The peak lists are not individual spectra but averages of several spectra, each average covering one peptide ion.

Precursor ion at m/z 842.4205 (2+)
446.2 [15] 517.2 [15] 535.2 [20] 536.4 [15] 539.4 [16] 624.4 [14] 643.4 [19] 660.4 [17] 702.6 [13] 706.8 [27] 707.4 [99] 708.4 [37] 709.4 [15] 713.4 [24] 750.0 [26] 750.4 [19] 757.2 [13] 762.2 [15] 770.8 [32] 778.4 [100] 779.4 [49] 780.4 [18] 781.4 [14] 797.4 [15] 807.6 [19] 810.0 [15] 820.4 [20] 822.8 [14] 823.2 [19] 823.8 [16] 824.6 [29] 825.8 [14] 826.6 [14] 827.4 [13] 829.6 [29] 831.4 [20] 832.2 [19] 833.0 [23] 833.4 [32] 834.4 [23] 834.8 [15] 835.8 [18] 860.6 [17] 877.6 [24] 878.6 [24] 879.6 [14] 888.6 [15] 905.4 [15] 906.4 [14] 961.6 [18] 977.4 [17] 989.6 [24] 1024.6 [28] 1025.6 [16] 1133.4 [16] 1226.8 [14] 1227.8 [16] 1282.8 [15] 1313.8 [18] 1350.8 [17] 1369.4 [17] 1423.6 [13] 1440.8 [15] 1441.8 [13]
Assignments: 539.4 is y5; 707.4 is y7 +PA; 778.4 is y8 +A; 877.6 is y9 +V; 1024.6 is y10 +F; 1226.8 is y12 +SD; 1313.8 is y13 +S; 660.4 is b7; 977.4 is b10 +FVA; 1282.8 is b13 +PAH; 1440.8 is b15 +SA; 517.2 is a6; 833.4 is precursor-H2O^2; 708.4 is y7 13C; 779.4 is y8 13C; 1025.6 is y10 13C; 1441.8 is b15 13C
ID: ADALSSDFVAPAHSAPK (secure)
Explained intensity: 38%
Residues whose order the peaks leave open: A1-L4, S6-D7, P11-A12, S14-A15, P16-K17

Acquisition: The analysed material came from Danio rerio. Precursors were fragmented using CID. Fragment tolerance: 0.5 m/z.